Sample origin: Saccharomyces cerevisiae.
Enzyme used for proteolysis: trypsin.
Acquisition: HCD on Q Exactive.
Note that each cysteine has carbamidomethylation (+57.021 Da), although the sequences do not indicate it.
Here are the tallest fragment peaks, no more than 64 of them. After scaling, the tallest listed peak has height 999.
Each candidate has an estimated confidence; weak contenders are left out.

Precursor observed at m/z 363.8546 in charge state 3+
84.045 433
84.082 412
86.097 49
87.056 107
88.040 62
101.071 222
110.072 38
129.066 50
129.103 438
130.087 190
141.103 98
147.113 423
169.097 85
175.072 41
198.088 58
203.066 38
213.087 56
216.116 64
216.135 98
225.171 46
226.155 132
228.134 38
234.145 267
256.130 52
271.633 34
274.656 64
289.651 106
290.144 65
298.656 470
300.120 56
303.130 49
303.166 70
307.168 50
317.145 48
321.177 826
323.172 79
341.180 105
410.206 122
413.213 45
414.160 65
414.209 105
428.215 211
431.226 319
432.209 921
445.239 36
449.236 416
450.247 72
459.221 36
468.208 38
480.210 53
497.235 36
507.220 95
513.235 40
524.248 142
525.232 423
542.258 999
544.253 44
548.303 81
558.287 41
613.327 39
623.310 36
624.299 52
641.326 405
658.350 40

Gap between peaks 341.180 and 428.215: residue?
Delta = 87.035; match: serine (S) (residue mass 87.032).

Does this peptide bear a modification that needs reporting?
The answer is no.

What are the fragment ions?
y1 147.113; y2 234.145; y3 321.177; y4 449.236; y5 548.303; y5²⁺ 274.656; b2 226.155; b3 341.180; b4 428.215; b5 542.258; b5²⁺ 271.633; b6 641.326; y1-H2O 129.103; y1-NH3 130.087; y2-H2O 216.135; y3-H2O 303.166; y4-H2O 431.226; y4-NH3 432.209; y4-H2O²⁺ 216.116; b3-H2O 323.172; b4-H2O 410.206; b5-H2O 524.248; b5-NH3 525.232; b6-H2O 623.310; b6-NH3 624.299; a6 613.327; internal SS 175.072; internal DS 203.066; internal PD 213.087; internal VQ 228.134; internal PDS 300.120; internal QSS 303.130; internal PDSN 414.160; internal PDSNV 513.235; imm. Q-NH3 84.045; imm. K-NH3 84.082; imm. N 87.056; imm. D 88.040; imm. Q 101.071

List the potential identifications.
KPDSNVQSSK
Match confidence: 90%

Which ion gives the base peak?
m/z 542.258 = b5; the first 5 residues (KPDSN), charge 1+.

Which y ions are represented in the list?
y1, y2, y3, y4 and y5.

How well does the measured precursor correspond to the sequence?
Compared with the calculated m/z (363.8560), the error amounts to -3.9 ppm.